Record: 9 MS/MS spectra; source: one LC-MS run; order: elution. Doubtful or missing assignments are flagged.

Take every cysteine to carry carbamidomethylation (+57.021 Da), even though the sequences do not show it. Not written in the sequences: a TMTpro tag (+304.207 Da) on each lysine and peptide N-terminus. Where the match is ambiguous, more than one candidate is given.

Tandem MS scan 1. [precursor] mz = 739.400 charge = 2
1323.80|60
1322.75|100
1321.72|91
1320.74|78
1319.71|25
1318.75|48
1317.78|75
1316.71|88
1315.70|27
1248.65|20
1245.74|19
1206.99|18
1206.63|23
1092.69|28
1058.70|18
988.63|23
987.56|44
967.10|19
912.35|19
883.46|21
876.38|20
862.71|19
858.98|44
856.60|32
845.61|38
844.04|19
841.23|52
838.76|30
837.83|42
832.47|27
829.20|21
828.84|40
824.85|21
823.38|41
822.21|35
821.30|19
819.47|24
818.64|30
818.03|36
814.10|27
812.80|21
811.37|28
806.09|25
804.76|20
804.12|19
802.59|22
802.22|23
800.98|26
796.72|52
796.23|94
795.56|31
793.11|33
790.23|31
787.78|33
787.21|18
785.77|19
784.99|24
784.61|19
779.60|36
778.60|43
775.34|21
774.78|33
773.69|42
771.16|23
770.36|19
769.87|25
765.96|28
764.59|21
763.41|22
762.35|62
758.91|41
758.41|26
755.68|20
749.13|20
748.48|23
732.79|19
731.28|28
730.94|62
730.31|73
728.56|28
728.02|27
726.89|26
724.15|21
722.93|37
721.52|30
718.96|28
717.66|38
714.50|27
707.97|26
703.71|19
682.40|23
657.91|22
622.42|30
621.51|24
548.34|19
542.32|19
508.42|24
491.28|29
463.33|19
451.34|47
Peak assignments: 542.32 [y5], 856.60 [y8], 987.56 [y9], 491.28 [b1], 622.42 [b2], 823.38 [b4], 1092.69 [b7], 1206.63 [b8], 463.33 [a1], 730.31 [p-H2O 2+], 988.63 [y9 iso1]
Sequence: WMNSLGVNPR 60%
Neutral mass: 1476.785 Da

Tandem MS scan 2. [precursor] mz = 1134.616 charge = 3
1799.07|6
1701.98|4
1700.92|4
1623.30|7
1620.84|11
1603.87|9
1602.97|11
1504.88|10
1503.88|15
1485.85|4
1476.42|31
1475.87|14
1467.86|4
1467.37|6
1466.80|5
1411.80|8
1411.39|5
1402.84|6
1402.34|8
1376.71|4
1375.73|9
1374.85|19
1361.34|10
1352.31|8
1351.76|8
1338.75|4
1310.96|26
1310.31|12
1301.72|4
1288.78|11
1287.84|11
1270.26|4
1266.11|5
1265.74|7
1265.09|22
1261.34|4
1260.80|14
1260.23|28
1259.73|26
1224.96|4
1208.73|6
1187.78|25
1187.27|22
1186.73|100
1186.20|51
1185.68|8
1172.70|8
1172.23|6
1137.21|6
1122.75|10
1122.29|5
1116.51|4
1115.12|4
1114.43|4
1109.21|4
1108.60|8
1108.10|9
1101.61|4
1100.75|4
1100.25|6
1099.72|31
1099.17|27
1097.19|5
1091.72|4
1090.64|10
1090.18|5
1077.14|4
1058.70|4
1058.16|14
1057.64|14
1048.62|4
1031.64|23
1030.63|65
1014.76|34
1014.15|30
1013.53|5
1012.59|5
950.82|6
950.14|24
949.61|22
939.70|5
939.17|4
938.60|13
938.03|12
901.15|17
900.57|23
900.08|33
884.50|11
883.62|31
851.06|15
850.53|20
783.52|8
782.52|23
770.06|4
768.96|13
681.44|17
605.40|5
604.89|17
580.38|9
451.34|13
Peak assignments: 451.34 [y1], 580.38 [y2], 681.44 [y3], 782.52 [y4], 883.62 [y5], 1030.63 [y6], 1186.73 [y8], 1287.84 [y9], 1374.85 [y10], 1503.88 [y11], 1602.97 [y12], 1097.19 [y18 2+], 1208.73 [b5], 604.89 [b5 2+], 768.96 [b9 2+], 1799.07 [b11], 900.08 [b11 2+], 949.61 [b12 2+], 1014.15 [b13 2+], 1057.64 [b14 2+], 1108.10 [b15 2+], 1186.20 [b17 2+], 1259.73 [b18 2+], 1310.31 [b19 2+], 1411.39 [b21 2+], 1475.87 [b22 2+], 1012.59 [y6-H2O], 1485.85 [y11-H2O], 1099.17 [b15-H2O 2+], 850.53 [b2 or b10 2+], 783.52 [y4 iso1], 884.50 [y5 iso1], 1031.64 [y6 iso1], 1288.78 [y9 iso1], 1375.73 [y10 iso1], 1504.88 [y11 iso1], 1603.87 [y12 iso1]
Sequence: IKWGDAGAEYVVESTGVFTTTEK as its M+1 isotope 99%
Calculated monoisotopic mass: 3399.8384 Da | Matched intensity: 54% | Protein match: Glyceraldehyde-3-phosphate dehydrogenase (GAPDH, I2CWU4) | Residues: 85-107 | Neutral mass: 3400.826 Da (M+1 peak)

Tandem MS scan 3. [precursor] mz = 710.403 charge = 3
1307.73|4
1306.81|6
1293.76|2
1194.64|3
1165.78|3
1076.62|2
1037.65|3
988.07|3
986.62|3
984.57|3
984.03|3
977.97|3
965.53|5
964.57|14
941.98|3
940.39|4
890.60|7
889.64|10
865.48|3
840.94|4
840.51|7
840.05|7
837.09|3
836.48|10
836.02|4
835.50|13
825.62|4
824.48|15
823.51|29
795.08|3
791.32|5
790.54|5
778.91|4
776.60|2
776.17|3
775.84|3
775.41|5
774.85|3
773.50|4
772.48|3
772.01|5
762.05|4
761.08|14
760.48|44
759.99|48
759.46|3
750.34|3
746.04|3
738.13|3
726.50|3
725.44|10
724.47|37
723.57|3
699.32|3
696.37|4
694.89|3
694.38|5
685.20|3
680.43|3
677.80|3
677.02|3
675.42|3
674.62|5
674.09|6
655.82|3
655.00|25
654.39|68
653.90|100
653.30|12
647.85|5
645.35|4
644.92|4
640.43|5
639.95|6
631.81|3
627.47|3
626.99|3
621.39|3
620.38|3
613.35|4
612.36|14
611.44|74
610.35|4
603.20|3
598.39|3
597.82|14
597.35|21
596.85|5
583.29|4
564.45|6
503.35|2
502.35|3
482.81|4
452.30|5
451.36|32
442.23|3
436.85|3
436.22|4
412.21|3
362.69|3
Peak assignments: 451.36 [y1], 611.44 [y2], 724.47 [y3], 823.51 [y4], 1165.78 [y8], 680.43 [b3], 865.48 [b5], 964.57 [b6], 597.35 [b9 2+], 1306.81 [b10], 653.90 [b10 2+], 759.99 [b12 2+], 452.30 [y1 iso1], 612.36 [y2 iso1], 824.48 [y4 iso1], 965.53 [b6 iso1], 1307.73 [b10 iso1]
Sequence: DLFNAVGDGIVLCK 99%
Calculated monoisotopic mass: 2128.1848 Da | Matched intensity: 46% | Neutral mass: 2128.187 Da | Termini: one end was not made by the enzyme

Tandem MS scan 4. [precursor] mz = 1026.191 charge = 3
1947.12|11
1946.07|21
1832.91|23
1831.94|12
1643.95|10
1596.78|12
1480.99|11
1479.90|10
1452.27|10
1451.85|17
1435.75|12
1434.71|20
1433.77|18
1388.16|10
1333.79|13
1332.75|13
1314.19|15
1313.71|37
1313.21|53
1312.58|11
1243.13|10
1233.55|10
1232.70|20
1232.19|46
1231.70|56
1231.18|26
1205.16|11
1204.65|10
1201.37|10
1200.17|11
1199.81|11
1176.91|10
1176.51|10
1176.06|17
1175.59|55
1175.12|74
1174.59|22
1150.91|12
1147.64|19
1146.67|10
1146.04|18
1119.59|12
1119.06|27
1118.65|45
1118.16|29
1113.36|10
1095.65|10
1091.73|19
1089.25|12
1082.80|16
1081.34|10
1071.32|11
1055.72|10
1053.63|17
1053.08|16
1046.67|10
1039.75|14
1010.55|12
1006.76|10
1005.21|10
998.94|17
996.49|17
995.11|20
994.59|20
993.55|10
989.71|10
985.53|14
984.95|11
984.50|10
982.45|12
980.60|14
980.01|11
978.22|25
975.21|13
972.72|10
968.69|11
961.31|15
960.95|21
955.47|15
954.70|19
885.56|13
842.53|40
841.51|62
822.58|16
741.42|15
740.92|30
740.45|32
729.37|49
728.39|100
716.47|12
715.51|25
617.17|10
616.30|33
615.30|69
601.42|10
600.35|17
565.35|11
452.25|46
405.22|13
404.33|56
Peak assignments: 452.25 [y3], 615.30 [y4], 728.39 [y5], 841.51 [y6], 954.70 [y7], 1433.77 [y12], 1596.78 [y13], 404.33 [b1], 600.35 [b3], 715.51 [b4], 984.50 [b7], 1147.64 [b8], 1333.79 [b10], 740.92 [b11 2+], 1643.95 [b12], 822.58 [b12 2+], 980.60 [b16 2+], 1118.65 [b18 2+], 1175.12 [b19 2+], 1231.70 [b20 2+], 1313.21 [b21 2+], 1451.85 [b23 2+], 1053.08 [b17-H2O 2+], 1204.65 [y9 or b9], 405.22 [b1 iso1], 616.30 [y4 iso1], 716.47 [b4 iso1], 729.37 [y5 iso1], 842.53 [y6 iso1], 1434.71 [y12 iso1]
Sequence: VPVDPATYGQ(deam)FYGGDSYIILYNYR 50%; VPVDPATYGQFYGGDSYIILYNYR as its M+1 isotope 25%
Neutral mass: 3075.551 Da

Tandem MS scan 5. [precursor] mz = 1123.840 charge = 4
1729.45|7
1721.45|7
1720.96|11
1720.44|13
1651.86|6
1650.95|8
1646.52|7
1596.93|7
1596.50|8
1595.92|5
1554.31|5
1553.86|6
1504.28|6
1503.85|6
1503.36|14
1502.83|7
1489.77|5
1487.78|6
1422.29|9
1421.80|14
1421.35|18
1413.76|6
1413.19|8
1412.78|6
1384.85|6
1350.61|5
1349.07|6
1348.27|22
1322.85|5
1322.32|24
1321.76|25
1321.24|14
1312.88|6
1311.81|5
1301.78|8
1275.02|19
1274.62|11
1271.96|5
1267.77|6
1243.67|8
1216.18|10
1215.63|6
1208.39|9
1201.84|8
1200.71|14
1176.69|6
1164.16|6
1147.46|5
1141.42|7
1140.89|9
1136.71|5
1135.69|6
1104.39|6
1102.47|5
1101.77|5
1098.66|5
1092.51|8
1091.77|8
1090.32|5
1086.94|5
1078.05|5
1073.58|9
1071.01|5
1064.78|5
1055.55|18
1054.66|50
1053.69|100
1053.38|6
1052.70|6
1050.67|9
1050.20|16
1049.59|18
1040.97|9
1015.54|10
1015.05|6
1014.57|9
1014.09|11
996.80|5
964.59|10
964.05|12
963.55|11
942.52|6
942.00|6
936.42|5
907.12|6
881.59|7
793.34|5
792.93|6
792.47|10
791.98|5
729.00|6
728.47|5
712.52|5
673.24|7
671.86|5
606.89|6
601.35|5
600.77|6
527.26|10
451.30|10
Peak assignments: 451.30 [y1], 712.52 [y3], 1053.69 [y6], 527.26 [y6 2+], 1200.71 [y7], 1301.78 [y8], 1487.78 [y10], 1650.95 [y11], 1064.78 [b4], 792.47 [b8 2+], 964.05 [b12 2+], 1014.09 [b13 2+], 1049.59 [b14 2+], 1164.16 [b17 2+], 1321.24 [b21 2+], 1421.35 [b23 2+], 1502.83 [b24 2+], 1595.92 [b26 2+], 1646.52 [b27 2+], 1274.62 [y22-H2O 2+], 1054.66 [y6 iso1], 1201.84 [y7 iso1], 1651.86 [y11 iso1]
Sequence: VIKDFMIQGGDITAGDGTGGVSIYGETFPDENFK as its M+1 isotope 85%
Calculated monoisotopic mass: 4490.3137 Da | Matched intensity: 37% | Neutral mass: 4491.331 Da (M+1 peak)

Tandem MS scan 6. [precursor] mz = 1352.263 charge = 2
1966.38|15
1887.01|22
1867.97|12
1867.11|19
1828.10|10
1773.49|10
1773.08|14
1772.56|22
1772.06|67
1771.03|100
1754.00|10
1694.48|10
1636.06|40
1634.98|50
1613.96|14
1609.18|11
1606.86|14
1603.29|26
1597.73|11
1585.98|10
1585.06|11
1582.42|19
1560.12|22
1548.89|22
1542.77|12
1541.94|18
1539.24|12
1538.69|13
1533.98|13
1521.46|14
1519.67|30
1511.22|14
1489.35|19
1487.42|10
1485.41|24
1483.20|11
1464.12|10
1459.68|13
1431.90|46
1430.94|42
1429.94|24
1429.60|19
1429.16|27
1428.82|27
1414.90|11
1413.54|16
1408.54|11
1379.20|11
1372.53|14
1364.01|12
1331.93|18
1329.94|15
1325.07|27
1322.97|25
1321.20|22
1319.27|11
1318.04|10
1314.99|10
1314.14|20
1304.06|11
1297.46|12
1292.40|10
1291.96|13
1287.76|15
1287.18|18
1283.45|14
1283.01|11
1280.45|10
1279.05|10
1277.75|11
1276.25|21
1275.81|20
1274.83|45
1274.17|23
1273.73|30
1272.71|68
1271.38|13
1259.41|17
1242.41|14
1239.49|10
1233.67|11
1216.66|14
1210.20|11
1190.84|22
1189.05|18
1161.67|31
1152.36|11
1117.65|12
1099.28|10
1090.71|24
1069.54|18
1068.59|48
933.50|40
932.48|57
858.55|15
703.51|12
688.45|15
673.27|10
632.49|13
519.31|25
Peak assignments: 688.45 [y6], 858.55 [y8], 1068.59 [y10], 1272.71 [y12], 1428.82 [y14], 1541.94 [y15], 1771.03 [y18], 519.31 [b2], 632.49 [b3], 703.51 [b4], 932.48 [b6], 1090.71 [b8], 1161.67 [b9], 1274.83 [b10], 1331.93 [b11], 1430.94 [b12], 1634.98 [b14], 1754.00 [y18-NH3], 1828.10 [b16-NH3], 933.50 [b6 iso1], 1069.54 [y10 iso1], 1273.73 [y12 iso1], 1275.81 [b10 iso1], 1431.90 [b12 iso1], 1542.77 [y15 iso1], 1636.06 [b14 iso1], 1772.06 [y18 iso1]
Sequence: TLIANDGTALGVGFPIGITVDPTR as its M+1 isotope 99%
Calculated monoisotopic mass: 2701.4975 Da | Matched intensity: 45% | Neutral mass: 2702.511 Da (M+1 peak)

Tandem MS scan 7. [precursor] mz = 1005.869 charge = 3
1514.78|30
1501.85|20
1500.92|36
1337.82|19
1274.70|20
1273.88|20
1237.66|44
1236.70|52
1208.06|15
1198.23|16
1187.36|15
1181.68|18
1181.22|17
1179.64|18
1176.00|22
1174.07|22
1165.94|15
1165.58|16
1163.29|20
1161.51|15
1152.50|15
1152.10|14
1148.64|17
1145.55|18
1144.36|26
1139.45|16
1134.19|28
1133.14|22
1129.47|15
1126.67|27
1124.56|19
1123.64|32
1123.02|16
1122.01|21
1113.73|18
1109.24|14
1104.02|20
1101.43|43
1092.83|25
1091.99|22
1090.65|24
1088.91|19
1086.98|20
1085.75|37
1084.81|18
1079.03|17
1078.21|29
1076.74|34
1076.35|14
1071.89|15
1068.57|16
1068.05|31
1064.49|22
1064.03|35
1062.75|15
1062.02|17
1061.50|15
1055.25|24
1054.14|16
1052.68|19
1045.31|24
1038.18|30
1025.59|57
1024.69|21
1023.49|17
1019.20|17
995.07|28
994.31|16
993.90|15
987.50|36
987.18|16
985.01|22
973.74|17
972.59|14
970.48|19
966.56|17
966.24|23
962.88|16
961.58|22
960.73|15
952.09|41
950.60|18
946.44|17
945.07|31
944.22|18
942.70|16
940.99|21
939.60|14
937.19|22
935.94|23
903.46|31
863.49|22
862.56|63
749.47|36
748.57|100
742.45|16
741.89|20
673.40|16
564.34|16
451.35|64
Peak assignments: 451.35 [y1], 564.34 [y2], 748.57 [y4], 862.56 [y5], 1025.59 [y6], 946.44 [y15 2+], 903.46 [b5], 1123.64 [b7], 1236.70 [b8], 1134.19 [b18 2+], 1068.05 [b17-H2O 2+], 749.47 [y4 iso1], 863.49 [y5 iso1], 1124.56 [b7 iso1], 1237.66 [b8 iso1]
Sequence: GLEWIGYIYGSSGSTNYNPSLK as its M+1 isotope 45%; GLEWIGYIYGSGSSTNYNPSLK as its M+1 isotope 45%
The evidence is split between these peptides.
Neutral mass: 3014.585 Da (M+1 peak)

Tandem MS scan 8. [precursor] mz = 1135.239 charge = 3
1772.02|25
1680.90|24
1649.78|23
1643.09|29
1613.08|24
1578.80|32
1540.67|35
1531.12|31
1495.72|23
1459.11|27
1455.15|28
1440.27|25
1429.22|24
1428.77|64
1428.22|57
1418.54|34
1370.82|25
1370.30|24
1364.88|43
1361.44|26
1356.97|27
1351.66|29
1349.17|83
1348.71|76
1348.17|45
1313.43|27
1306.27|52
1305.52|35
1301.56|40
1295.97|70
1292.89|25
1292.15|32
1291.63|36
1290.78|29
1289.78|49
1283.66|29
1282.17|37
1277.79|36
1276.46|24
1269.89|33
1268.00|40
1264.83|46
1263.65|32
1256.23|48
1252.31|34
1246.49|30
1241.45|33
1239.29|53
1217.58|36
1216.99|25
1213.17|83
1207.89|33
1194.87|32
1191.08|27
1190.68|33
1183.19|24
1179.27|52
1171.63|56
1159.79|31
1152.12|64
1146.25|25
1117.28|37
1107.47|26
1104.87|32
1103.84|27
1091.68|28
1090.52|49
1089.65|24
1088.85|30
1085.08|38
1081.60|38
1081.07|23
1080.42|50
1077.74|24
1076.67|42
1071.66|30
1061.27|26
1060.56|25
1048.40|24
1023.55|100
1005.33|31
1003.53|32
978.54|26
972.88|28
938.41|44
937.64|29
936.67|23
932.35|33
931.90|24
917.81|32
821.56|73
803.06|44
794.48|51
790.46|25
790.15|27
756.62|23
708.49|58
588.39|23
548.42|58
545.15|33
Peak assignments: 548.42 [y2], 708.49 [y3], 821.56 [y4], 936.67 [y5], 1023.55 [y6], 1283.66 [y8], 1540.67 [y10], 1578.80 [b11], 790.15 [b11 2+], 1649.78 [b12], 932.35 [b15 2+], 1190.68 [b19 2+], 1291.63 [b21 2+], 1348.17 [b22 2+], 1428.22 [b23 2+], 1060.56 [b17 2+ or a7]
Sequence: AIHYALDCCGLAGGVEQFISDICPK as its M+1 isotope 85%
Calculated monoisotopic mass: 3401.7067 Da | Matched intensity: 19% | Neutral mass: 3402.695 Da (M+1 peak)

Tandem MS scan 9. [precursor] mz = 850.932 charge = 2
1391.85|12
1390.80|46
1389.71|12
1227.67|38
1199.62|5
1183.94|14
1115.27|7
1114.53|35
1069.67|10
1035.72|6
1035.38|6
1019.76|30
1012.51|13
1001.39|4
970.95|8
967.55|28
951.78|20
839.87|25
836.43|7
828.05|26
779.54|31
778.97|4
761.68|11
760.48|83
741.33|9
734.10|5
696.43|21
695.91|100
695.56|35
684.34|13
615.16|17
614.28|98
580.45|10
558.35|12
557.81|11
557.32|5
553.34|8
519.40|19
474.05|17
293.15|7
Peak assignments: 474.05 [y3], 1035.38 [y8], 519.40 [b2], 779.54 [b4], 836.43 [b5], 967.55 [b6], 1114.53 [b7], 1227.67 [b8], 1390.80 [b9], 293.15 [y2-H2O], 1199.62 [a8], 1391.85 [b9 iso1]
Sequence: DVFLGMFLYEY 99%
Calculated monoisotopic mass: 1699.8492 Da | Matched intensity: 29% | Neutral mass: 1699.849 Da | Termini: one end was not made by the enzyme

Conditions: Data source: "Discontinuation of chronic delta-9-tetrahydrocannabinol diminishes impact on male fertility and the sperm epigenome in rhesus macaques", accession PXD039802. Species of origin: Macaca mulatta. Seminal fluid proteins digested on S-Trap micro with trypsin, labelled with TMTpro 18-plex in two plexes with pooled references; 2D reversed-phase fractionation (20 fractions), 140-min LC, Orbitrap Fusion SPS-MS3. The protease used was trypsin. Spectrometer: Orbitrap Fusion. Low-resolution MS/MS; allow 0.5 m/z on fragment masses.